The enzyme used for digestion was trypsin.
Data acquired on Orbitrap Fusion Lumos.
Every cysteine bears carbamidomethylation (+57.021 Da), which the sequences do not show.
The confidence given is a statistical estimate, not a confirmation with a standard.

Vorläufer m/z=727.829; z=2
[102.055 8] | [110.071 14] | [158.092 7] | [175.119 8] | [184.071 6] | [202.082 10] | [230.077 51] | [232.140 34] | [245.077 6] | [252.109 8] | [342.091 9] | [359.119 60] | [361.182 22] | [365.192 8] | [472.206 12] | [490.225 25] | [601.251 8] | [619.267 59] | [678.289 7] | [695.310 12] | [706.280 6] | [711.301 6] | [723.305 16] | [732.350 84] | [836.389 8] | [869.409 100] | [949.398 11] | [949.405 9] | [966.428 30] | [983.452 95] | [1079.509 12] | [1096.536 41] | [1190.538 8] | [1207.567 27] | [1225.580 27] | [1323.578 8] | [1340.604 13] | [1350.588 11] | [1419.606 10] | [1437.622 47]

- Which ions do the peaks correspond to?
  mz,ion
175.12,y1 +R
232.14,y2 +G
361.18,y3 +E
490.23,y4 +E
619.27,y5 +E
732.35,y6 +L
869.41,y7 +H
983.45,y8 +N
1096.54,y9 +L
1225.58,y10 +E
1340.60,y11 +D
230.08,b2 +ND
359.12,b3 +E
472.21,b4 +L
723.31,b6 +NH
836.39,b7 +L
158.09,y1-NH3
601.25,y5-H2O
966.43,y8-NH3
1079.51,y9-NH3
1207.57,y10-H2O
1323.58,y11-NH3
342.09,b3-NH3
706.28,b6-NH3
202.08,a2
695.31,a6
245.08,int DE
252.11,int NH
365.19,int LNH
102.06,immonium E
110.07,immonium H

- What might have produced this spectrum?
  NDELNHLEEEGR
Probability: 99%
Other contenders: -

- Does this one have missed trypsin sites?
  Count: 0.